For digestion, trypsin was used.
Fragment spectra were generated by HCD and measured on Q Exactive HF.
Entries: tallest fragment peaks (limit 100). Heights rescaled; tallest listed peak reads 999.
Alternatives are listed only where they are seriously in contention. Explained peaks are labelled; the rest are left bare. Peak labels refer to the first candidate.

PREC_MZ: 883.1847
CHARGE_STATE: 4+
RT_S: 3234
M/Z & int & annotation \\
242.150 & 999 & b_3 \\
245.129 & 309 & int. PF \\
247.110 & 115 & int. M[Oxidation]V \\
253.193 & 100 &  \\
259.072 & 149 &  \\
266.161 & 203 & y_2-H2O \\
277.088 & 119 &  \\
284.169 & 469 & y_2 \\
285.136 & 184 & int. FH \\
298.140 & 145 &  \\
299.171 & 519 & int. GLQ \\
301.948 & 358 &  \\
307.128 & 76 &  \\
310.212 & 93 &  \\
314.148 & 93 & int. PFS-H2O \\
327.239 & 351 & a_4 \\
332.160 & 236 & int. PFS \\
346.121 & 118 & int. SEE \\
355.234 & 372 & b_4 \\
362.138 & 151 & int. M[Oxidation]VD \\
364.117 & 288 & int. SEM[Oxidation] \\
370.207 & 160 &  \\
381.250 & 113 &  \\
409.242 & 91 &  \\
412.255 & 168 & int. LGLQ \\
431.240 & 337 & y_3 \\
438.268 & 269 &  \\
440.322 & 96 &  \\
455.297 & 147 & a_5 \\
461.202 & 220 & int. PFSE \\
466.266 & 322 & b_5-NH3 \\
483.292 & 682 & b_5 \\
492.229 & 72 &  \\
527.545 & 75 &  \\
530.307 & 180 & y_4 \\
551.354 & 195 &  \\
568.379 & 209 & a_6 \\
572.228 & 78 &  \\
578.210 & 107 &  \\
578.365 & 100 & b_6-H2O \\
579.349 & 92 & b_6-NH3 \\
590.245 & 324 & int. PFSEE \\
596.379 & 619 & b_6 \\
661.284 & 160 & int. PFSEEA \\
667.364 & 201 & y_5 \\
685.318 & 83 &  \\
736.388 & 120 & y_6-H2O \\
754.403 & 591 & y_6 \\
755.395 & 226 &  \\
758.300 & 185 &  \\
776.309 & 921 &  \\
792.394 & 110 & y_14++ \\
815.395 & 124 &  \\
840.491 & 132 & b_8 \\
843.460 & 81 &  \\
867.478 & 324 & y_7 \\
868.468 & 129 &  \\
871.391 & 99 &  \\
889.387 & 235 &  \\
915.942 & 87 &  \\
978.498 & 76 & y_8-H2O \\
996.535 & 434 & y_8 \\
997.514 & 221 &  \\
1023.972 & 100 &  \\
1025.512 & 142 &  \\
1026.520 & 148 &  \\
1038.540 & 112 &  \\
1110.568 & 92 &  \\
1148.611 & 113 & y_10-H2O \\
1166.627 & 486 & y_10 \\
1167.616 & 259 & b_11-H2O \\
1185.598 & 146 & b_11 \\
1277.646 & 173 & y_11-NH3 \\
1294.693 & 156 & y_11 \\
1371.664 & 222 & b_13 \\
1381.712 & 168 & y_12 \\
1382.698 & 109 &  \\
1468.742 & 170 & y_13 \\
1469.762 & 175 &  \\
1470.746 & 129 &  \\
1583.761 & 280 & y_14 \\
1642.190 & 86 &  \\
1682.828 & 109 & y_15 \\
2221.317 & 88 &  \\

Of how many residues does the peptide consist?
Its length is 32 residues.

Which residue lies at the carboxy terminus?
Lysine, symbol K.

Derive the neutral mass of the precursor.
Applying (m/z − 1.00728) × 4 yields 3528.710 Da.

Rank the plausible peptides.
* ALGLQLPFSEEADLSEM[Oxidation]VDSSQGLEISHVFHK (0.99)